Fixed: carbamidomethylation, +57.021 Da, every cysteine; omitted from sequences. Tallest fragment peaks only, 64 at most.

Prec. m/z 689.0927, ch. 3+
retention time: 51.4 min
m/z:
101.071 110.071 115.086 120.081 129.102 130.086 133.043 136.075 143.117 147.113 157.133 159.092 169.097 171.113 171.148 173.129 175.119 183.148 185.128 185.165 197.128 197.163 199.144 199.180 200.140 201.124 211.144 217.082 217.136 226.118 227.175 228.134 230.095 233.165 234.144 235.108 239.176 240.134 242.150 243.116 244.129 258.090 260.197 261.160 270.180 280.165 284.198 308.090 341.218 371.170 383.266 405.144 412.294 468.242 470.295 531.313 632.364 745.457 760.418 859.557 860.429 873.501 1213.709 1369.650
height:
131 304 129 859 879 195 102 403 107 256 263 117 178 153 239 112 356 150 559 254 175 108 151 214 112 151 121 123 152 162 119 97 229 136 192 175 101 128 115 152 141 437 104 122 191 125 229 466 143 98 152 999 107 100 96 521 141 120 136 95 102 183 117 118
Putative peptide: IAVVLLDKLQVLQTPTVSK - confident, 99%
Modified residues: none; Formula: C95H169N23O27; Error: +0.2 ppm; Explained intensity: 32%; Backbone bonds with an ion: 10 of 18; Order not fixed by the main ion series: I1-A2, L5-K8, L9-V11, P15-V17
What each peak is:
147.11,y1 +K
234.14,y2 +S
531.31,y5 +PTV
632.36,y6 +T
760.42,y7 +Q
873.50,y8 +L
1213.71,y11 +LQV
185.13,b2 +IA
284.20,b3 +V
383.27,b4 +V
129.10,y1-H2O
130.09,y1-NH3
157.13,a2
270.18,int AVV
341.22,int LQV
470.30,int LLDK
101.07,Q immonium

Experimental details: The sample: run type: standard. Tandem mass spectra were obtained by HCD. The sample consists of synthetic peptides.